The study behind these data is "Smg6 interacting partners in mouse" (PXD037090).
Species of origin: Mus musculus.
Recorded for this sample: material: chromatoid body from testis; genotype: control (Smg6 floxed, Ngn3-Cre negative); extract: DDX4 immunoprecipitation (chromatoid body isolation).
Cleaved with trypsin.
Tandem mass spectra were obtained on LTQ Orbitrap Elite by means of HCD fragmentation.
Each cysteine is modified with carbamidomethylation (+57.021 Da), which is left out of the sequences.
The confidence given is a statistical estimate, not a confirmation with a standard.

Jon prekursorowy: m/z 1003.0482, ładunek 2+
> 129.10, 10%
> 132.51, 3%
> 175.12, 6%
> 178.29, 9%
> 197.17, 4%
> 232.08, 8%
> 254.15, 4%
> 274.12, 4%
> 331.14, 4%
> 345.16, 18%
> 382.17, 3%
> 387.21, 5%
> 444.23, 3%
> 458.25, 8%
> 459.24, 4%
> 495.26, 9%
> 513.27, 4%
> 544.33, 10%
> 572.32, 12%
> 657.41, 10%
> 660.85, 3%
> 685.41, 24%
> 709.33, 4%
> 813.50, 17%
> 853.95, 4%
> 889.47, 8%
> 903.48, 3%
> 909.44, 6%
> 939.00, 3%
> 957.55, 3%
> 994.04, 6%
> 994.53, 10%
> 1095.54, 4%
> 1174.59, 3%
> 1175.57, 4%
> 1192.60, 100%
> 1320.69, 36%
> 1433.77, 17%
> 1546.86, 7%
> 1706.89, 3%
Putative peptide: KVACLIKPSVSISFNGER
How sure: very strong, 99%
Other contenders: n/a
Share of listed intensity explained: 87%
Bonds covered: 11 of 17
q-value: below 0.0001
Order taken from the database: S9-V10, S11-I12, S13-E17
Explained peaks:
- 175.12: y1
- 232.08: int AC
- 274.12: int CL
- 331.14: int VAC
- 345.16: int ACL
- 387.21: int CLI
- 444.23: int VACL
- 458.25: int ACLI
- 459.24: b4
- 544.33: a5
- 572.32: b5
- 657.41: a6
- 660.85: y12^2
- 685.41: b6
- 709.33: y6
- 813.50: b7
- 853.95: y15^2
- 889.47: y16^2
- 909.44: y8
- 939.00: y17^2
- 994.04: p-H2O^2
- 994.53: p-NH3^2
- 1095.54: y10
- 1174.59: y11-H2O
- 1175.57: y11-NH3
- 1192.60: y11
- 1320.69: y12
- 1433.77: y13
- 1546.86: y14
- 1706.89: y15